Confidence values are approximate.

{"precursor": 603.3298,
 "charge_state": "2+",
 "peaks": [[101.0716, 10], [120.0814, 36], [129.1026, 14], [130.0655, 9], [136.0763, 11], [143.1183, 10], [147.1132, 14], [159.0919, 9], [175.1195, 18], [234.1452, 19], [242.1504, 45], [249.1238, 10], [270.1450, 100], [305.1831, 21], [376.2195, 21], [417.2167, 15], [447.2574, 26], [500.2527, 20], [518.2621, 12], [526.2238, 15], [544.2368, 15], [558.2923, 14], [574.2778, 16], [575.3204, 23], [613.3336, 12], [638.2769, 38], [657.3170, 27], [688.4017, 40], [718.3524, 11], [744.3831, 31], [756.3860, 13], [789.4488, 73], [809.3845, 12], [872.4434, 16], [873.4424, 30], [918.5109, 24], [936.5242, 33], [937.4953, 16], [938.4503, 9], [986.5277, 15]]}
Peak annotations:
y_1	147.1132
y_2	234.1452
y_3	305.1831
y_4	376.2195
y_5	447.2574
y_6	575.3204
y_7	688.4017
y_8	789.4488
y_9	936.5242
b_3	270.1450
b_4	417.2167
b_5	518.2621
y_1-H2O	129.1026
y_6-NH3	558.2923
y_9-H2O	918.5109
b_5-H2O	500.2527
b_6-H2O	613.3336
a_3	242.1504
int. FT	249.1238
Q immonium	101.0716
F immonium	120.0814
Likeliest peptide: (fo)-GALFTLQAAASK (probable, 85%)
Modifications: formylation on the N-terminus
Molecular formula: C54H88N14O17
Mass error: -0.1 ppm
Explained intensity: 64%
Cleavages seen: 9 of 11
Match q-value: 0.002
Measured neutral mass: 1204.645 Da

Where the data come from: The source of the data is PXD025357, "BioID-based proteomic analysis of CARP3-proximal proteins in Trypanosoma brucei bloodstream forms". The sample derives from Trypanosoma brucei. Recorded for this sample: material: cells; time: bloodstream form. Digestion protease: trypsin. Spectra from Q Exactive. Where isotope peaks gave a fragment's charge, it was converted to its singly charged m/z.